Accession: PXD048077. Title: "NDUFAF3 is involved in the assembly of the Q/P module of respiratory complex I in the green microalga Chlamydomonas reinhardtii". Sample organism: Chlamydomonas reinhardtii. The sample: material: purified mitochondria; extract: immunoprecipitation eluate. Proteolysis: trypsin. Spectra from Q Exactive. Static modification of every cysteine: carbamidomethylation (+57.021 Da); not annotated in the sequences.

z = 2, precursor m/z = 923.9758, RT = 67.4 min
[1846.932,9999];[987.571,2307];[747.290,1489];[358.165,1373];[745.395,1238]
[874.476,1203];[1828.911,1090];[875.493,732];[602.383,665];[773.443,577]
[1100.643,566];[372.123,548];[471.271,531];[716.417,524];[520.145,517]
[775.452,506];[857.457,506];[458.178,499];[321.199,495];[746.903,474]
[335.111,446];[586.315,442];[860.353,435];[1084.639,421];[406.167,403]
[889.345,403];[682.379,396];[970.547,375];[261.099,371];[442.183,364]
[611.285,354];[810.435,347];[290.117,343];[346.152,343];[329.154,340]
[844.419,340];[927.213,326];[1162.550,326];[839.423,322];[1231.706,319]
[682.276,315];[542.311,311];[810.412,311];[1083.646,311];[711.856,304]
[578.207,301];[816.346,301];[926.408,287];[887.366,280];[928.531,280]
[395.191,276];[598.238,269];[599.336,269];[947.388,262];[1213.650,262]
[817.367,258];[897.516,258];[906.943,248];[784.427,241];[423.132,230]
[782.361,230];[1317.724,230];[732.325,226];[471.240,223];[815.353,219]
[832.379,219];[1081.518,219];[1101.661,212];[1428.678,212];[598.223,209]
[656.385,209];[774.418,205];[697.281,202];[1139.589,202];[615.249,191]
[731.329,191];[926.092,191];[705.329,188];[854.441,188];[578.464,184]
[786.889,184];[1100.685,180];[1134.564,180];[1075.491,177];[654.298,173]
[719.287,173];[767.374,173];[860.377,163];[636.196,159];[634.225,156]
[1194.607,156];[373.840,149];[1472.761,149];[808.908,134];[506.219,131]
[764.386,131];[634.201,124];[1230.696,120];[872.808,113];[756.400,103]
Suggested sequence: LDEMEELLTGNRIWK (very high)
Modifications: none | Calculated mass: 1845.9295 Da | Mass error: +4.1 ppm | Matched intensity: 48% | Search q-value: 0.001 | Taxon: Chlamydomonas reinhardtii | Observed mass: 1845.937 Da | Order not shown by the fragments: L1-E3, M4-E6, R12-K15
Identified fragments:
- 602.383: y4
- 716.417: y5 +N
- 773.443: y6 +G
- 874.476: y7 +T
- 987.571: y8 +L
- 1100.643: y9 +L
- 745.395: y12++ +MEE
- 358.165: b3 +LDE
- 747.290: b6 +MEE
- 860.377: b7 +L
- 756.400: y6-NH3
- 857.457: y7-NH3
- 970.547: y8-NH3
- 1083.646: y9-NH3
- 542.311: y9-NH3++
- 1472.761: y12-NH3
- 719.287: a6
- 832.379: a7
- 1846.932: parent